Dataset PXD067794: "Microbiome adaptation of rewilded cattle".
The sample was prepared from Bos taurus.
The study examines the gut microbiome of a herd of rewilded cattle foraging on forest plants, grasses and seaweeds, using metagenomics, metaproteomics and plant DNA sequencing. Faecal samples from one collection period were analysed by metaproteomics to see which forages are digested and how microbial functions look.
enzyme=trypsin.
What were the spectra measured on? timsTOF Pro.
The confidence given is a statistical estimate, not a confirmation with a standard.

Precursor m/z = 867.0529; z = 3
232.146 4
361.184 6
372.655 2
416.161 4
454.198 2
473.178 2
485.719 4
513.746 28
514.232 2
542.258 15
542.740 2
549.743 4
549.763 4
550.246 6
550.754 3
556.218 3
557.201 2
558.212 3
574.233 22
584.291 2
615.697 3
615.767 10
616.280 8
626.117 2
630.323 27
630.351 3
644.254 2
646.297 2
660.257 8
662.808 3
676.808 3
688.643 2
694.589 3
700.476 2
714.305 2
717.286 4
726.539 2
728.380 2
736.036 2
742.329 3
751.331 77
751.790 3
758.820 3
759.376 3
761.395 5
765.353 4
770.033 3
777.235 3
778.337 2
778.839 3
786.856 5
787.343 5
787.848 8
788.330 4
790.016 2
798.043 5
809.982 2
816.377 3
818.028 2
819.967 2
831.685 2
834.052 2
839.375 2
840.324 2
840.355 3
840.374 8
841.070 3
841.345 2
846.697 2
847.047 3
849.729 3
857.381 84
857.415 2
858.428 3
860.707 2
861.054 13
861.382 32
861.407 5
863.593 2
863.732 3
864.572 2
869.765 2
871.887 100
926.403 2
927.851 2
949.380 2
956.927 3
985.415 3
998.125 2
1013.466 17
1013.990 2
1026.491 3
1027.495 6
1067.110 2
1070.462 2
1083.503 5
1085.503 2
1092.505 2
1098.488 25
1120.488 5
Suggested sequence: NGPM(ox)GTP(ox)GIP(ox)GAP(ox)GTM(ox)GPP(ox)GEP(ox)GVEGR
How sure: likely
Alternative assignments: none close
Neutral mass: 2598.137 Da
Peaks accounted for: 871.887 y18^2; 857.381 b9; 751.331 y15^2; 861.382 prec-17^3; 513.746 y10^2; 630.323 y6; 1098.488 b12; 574.233 b6; 1013.466 y21^2; 542.258 y11^2; 861.054 prec-18^3; 615.767 y12^2; 361.184 y3; 1083.503 y11; 786.856 y16^2; 416.161 b4; 840.355 b9-17; 816.377 y8; 759.376 y7; 956.927 y20^2; 742.329 y7-17; 556.218 b6-18; 1026.491 y10; 778.839 y16-17^2+i; 778.337 y16-17^2; 473.178 b5; 557.201 b6-17; 839.375 b9-18; 1092.505 y23^2